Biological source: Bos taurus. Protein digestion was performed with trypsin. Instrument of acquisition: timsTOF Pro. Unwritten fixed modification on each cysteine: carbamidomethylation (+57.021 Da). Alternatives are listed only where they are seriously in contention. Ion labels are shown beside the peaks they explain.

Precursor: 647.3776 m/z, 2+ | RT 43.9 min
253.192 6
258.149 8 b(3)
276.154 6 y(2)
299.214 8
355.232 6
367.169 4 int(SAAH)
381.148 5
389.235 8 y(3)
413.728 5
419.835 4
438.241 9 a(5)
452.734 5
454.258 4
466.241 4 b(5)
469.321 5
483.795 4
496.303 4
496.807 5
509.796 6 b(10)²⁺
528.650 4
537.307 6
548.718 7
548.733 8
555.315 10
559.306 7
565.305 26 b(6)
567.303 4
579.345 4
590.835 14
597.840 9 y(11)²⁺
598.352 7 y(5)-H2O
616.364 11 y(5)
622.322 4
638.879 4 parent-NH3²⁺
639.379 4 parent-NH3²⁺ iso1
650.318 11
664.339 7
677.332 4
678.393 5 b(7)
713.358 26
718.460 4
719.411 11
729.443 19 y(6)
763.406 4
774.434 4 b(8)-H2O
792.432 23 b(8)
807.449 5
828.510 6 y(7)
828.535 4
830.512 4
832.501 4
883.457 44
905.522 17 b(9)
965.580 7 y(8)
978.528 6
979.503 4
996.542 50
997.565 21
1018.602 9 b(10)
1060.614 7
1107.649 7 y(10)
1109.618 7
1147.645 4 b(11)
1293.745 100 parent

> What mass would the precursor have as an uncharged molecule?
(m/z − 1.00728) × 2 = 1292.741 Da.

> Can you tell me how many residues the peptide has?
Number of residues: 12.

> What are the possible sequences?
1. VSAAHVINIIEK [firm]
Probable co-eluting peptide: LAILGIHNEVSK, 2+, precursor 647.37. Ions: y(6) (713.358) | b(7) (718.460) | b(8) (832.501) | y(8) (883.457) | y(9) (996.542) | b(10) (1060.614)